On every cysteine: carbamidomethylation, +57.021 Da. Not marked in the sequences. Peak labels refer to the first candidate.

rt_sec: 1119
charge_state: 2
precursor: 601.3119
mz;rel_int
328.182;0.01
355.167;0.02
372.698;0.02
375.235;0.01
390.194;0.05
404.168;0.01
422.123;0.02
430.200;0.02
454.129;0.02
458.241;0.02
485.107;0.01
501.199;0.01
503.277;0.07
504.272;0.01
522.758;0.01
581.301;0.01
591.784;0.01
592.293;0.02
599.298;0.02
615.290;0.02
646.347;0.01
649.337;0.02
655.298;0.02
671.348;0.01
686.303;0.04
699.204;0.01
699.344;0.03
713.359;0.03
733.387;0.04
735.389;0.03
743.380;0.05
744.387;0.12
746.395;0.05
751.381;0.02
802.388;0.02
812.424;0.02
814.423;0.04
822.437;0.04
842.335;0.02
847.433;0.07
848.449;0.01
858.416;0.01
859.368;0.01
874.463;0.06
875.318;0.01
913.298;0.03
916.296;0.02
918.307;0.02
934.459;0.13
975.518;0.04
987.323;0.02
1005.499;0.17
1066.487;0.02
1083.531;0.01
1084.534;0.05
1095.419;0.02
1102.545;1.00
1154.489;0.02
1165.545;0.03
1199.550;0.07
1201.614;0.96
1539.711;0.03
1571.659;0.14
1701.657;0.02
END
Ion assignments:
1102.545 → y11
1201.614 → p
1005.499 → y10
934.459 → y9
503.277 → y5
847.433 → y8
390.194 → y4
1084.534 → y11-H2O
733.387 → y7
699.344 → b7
812.424 → b8
458.241 → internal NMVL
671.348 → a7
Proposed peptide: VPASNMVLGEGK, near certain
PTMs: none
Formula: C51H88N14O17S
Theoretical neutral mass: 1200.6173 Da
Precursor mass error: -6.7 ppm
Bond coverage: 7 of 11
Protein: Acyl-CoA dehydrogenase NM domain-like protein (PDIGIT_LOCUS6283, A0A9W4XLT6)
Precursor neutral mass: 1200.609 Da

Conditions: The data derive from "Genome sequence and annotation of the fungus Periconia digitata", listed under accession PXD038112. Species: Periconia digitata. Experimental condition: strain: Y3 (CNCM I-4278); material: mycelium. Digestion protease: trypsin. Instrument of acquisition: timsTOF Pro.